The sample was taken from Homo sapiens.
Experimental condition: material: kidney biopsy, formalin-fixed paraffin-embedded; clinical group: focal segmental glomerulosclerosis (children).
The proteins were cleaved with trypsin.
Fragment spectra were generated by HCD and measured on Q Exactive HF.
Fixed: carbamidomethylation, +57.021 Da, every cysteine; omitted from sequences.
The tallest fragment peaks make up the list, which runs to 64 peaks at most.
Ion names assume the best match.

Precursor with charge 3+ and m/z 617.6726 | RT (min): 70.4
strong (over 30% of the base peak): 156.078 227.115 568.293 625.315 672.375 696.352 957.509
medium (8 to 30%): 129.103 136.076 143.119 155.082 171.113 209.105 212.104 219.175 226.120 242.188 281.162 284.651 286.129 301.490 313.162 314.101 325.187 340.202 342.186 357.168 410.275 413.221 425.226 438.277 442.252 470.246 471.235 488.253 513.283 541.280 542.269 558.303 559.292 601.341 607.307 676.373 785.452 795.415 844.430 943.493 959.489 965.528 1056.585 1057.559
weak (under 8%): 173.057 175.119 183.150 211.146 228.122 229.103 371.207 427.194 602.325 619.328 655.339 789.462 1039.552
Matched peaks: 156.078 [y1], 227.115 [y2], 340.202 [y3], 471.235 [y4], 568.293 [y5], 284.651 [y5^2], 625.315 [y6], 313.162 [y6^2], 696.352 [y7], 795.415 [y8], 211.146 [b2], 325.187 [b3], 438.277 [b4], 601.341 [b5], 672.375 [b6], 785.452 [b7], 957.509 [b9], 1056.585 [b10], 209.105 [y2-H2O], 655.339 [b6-NH3], 1039.552 [b10-NH3], 183.150 [a2], 143.119 [internal IG-CO], 155.082 [internal GP], 171.113 [internal IG], 173.057 [internal GD], 212.104 [internal PN], 226.120 [internal AGP], 229.103 [internal PM], 342.186 [internal PML], 413.221 [internal PMLA], 488.253 [internal PNIY], 559.292 [internal PNIYA], 136.076 [imm Y]
Candidates: {"IPNIYAIGDVVAGPMLAH": "secure"}
Formula: C85H135N21O23S | Calculated mass: 1849.9760 Da | Error: +10.8 ppm | Cleavages seen: 15 of 17 | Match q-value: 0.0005 | Species: Homo sapiens | Cleavage: one end was not made by the enzyme | Residues the ladder does not order: I1-P2, G8-D9